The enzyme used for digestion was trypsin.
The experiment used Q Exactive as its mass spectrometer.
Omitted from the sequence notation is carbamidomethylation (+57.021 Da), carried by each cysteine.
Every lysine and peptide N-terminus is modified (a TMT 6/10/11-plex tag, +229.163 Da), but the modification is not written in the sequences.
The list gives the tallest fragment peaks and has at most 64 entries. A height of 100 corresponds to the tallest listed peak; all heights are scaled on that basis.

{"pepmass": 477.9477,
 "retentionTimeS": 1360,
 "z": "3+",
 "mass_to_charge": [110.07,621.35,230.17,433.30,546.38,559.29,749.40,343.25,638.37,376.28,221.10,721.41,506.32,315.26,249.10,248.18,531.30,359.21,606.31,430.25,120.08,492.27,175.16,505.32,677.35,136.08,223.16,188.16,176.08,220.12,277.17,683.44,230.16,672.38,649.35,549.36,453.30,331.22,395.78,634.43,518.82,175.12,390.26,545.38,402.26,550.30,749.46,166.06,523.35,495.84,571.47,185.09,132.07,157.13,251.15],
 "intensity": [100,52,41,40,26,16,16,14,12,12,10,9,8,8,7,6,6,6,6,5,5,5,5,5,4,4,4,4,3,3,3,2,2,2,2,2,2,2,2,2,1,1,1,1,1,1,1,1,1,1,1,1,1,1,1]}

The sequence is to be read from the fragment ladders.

For precursor m/z 477.9477 and charge 3+: neutral mass 1430.821 Da.

y series | from C-terminus | start H2O + H+ (19.018):
y1 376.28: +357.26 = K(+229.16)
y2 433.30: +57.02 = G
y3 546.38: +113.08 = L/I
y4 683.44: +137.06 = H
Last y -> MH+ (whole peptide): 748.39 = residues left unassigned

b-ion series, N-terminus onward, starting at 1.007 (a proton):
b1 343.25: +342.24 = L/I with the terminal +229.16
b2 506.32: +163.07 = Y
b3 621.35: +115.03 = D
b4 749.40: +128.05 = Q

LYDQHLGK, calculated mass 1430.829 Da, is the peptide that was matched. The masses do not tell L from I, so that choice is not read from the ladders.

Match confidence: 99%
Assignments: 110.07 (imm(H)) | 621.35 (b3) | 230.17 (tag ion) | 433.30 (y2) | 546.38 (y3) | 749.40 (b4) | 343.25 (b1) | 376.28 (y1) | 721.41 (a4) | 506.32 (b2) | 315.26 (a1) | 136.08 (imm(Y)) | 223.16 (internal HL-CO) | 683.44 (y4) | 251.15 (internal HL)